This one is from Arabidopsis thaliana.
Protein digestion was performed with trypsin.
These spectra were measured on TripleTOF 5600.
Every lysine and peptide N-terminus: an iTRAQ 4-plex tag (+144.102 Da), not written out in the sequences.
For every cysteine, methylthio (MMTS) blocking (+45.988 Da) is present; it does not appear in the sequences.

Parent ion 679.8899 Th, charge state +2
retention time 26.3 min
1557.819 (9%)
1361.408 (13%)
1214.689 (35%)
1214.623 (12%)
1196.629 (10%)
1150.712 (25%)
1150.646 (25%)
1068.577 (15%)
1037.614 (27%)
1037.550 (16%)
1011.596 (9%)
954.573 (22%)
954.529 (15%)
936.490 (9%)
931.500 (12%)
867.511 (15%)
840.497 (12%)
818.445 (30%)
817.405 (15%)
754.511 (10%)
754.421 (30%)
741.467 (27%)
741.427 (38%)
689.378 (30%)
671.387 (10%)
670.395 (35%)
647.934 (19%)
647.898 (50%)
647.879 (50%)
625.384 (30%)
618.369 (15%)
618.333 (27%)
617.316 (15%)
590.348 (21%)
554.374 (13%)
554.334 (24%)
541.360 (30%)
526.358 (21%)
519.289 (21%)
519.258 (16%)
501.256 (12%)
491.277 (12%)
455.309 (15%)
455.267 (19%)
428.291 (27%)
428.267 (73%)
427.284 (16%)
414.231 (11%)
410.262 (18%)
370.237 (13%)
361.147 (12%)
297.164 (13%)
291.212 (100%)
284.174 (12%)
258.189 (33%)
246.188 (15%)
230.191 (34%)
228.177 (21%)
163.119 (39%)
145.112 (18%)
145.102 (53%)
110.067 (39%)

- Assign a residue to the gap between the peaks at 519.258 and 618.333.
  Between the peaks lies a gap of 99.075, matching valine (V), for which the residue mass is 99.068.

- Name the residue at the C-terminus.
  K, lysine.

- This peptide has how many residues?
  The peptide has 9 residues.

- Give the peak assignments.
  y1	291.21
y2	428.27
y3	541.36
y4	670.40
y5	741.43
y6	840.50
y7	954.53
b1	258.19
b3	519.26
b4	618.33
b5	689.38
b7	931.50
b8	1068.58
y2-H2O	410.26
b3-CH4SO	455.27
b3-H2O	501.26
b4-CH4SO	554.33
a3	491.28
precursor-CH4SO²⁺	647.88
precursor-NH3²⁺	671.39

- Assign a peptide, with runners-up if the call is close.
  LM[+15.9949]NVAEIHK - near certain